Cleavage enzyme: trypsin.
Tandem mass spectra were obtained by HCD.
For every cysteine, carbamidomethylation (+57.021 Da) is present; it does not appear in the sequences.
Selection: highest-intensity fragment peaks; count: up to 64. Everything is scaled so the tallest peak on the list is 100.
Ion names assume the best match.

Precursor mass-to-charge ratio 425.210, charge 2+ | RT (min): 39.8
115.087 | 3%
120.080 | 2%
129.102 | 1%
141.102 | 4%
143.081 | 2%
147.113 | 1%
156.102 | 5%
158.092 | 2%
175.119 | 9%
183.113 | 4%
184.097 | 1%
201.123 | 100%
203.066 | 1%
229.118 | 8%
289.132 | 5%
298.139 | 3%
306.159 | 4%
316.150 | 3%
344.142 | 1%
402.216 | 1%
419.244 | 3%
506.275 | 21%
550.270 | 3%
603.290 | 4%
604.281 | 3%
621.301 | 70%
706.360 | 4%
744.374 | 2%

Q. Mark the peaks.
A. {"175.119": "y1 +R", "306.159": "y2 +M", "419.244": "y3 +L", "506.275": "y4 +S", "621.301": "y5 +D", "229.118": "b2 +DI", "344.142": "b3 +D", "158.092": "y1-NH3", "289.132": "y2-NH3", "402.216": "y3-NH3", "603.290": "y5-H2O", "604.281": "y5-NH3", "201.123": "a2", "316.150": "a3", "203.066": "int(DS)"}

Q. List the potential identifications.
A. DIDSLMR
Reliability: 0.99